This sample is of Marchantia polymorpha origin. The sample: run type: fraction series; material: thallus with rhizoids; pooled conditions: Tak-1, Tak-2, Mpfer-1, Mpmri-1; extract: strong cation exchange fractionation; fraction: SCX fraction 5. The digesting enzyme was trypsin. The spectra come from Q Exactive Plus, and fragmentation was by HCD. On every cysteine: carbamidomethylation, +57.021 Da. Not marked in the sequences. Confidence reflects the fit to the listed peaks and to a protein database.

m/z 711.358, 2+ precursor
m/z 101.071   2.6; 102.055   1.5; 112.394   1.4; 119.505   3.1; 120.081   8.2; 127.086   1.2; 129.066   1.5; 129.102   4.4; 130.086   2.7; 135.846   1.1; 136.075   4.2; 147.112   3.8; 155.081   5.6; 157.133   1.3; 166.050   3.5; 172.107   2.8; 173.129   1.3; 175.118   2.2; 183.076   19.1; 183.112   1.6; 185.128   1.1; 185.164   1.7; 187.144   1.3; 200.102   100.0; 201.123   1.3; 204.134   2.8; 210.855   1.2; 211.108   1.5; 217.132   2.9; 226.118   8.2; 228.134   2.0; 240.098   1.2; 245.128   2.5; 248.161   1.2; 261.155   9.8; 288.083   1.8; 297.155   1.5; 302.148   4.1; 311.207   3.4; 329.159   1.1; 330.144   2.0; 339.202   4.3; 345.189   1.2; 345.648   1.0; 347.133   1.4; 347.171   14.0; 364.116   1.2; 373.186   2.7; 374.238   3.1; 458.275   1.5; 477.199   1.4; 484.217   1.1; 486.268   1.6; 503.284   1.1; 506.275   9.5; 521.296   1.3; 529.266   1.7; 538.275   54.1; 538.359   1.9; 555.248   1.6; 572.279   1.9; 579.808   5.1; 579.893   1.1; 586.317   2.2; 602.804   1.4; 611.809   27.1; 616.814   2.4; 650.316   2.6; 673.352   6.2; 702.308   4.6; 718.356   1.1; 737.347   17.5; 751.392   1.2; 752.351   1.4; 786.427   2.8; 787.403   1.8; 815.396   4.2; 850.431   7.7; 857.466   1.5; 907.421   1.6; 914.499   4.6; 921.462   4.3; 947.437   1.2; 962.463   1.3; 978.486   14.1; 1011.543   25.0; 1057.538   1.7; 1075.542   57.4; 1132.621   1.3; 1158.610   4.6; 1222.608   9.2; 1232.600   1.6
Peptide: AQFPGAISM(+15.99)EIGGK
Confidence in the match: secure
Theoretical neutral mass: 1420.7021 Da
Bond coverage: 12 of 13
Taxon: Marchantia polymorpha
Order taken from the database: A1-Q2
Assignments: 147.112 = y(1) | 204.134 = y(2) | 261.155 = y(3) | 374.238 = y(4) | 503.284 = y(5) | 650.316 = y(6) | 737.347 = y(7) | 850.431 = y(8) | 921.462 = y(9) | 978.486 = y(10) | 1075.542 = y(11) | 538.275 = y(11)^2+ | 1222.608 = y(12) | 611.809 = y(12)^2+ | 200.102 = b(2) | 347.171 = b(3) | 572.279 = b(6) | 129.102 = y(1)-H2O | 130.086 = y(1)-NH3 | 586.317 = y(6)-CH4SO | 673.352 = y(7)-CH4SO | 857.466 = y(9)-CH4SO | 1011.543 = y(11)-CH4SO | 1057.538 = y(11)-H2O | 506.275 = y(11)-CH4SO^2+ | 529.266 = y(11)-H2O^2+ | 1158.610 = y(12)-CH4SO | 579.808 = y(12)-CH4SO^2+ | 602.804 = y(12)-H2O^2+ | 183.076 = b(2)-NH3 | 329.159 = b(3)-H2O | 330.144 = b(3)-NH3 | 484.217 = b(5)-NH3 | 172.107 = a(2) | 127.086 = internal-PG-CO | 129.066 = internal-GA | 155.081 = internal-PG | 157.133 = internal-AI-CO | 173.129 = internal-IS-CO | 183.112 = internal-IS-H2O | 185.128 = internal-AI | 201.123 = internal-IS | 217.132 = internal-FP-CO | 226.118 = internal-PGA | 228.134 = internal-IGG | 245.128 = internal-FP | 302.148 = internal-FPG | 339.202 = internal-PGAI | 364.116 = internal-SM(+15.99)E | 373.186 = internal-QFP | 477.199 = internal-ISM(+15.99)E | 101.071 = imm. Q | 102.055 = imm. E | 120.081 = imm. F